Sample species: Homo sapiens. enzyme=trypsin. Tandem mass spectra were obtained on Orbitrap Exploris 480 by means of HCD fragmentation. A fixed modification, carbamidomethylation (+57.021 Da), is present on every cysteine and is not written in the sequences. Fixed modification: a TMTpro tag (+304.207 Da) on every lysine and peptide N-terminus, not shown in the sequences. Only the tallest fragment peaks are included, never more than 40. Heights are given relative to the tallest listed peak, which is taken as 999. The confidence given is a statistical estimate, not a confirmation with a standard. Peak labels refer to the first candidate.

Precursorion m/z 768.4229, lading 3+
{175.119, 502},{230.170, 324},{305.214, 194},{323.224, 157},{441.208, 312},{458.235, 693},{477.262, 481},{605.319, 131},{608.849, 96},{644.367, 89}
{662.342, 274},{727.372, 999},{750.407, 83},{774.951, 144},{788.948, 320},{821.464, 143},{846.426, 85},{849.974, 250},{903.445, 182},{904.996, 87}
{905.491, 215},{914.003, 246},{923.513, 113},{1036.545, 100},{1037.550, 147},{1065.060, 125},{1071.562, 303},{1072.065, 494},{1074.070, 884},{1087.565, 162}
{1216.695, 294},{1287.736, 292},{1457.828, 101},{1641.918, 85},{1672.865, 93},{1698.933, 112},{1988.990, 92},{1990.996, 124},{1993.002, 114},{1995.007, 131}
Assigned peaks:
y1: 175.119
y4: 458.235
y7: 727.372
y9: 1216.695
y9^2: 608.849
y10: 1287.736
y10^2: 644.367
y12: 1457.828
y14: 1641.918
y14^2: 821.464
y15: 1698.933
y15^2: 849.974
y16^2: 914.003
b2: 477.262
b3: 605.319
b4: 662.342
b6: 846.426
b7: 903.445
b9: 1087.565
b11^2: 788.948
b14^2: 923.513
y4-NH3: 441.208
y16-H2O^2: 904.996
y16-NH3^2: 905.491
tag ion: 305.214
Top hit: GDQGPSGLAGKP[Oxidation]GVPGER
Match probability: 70%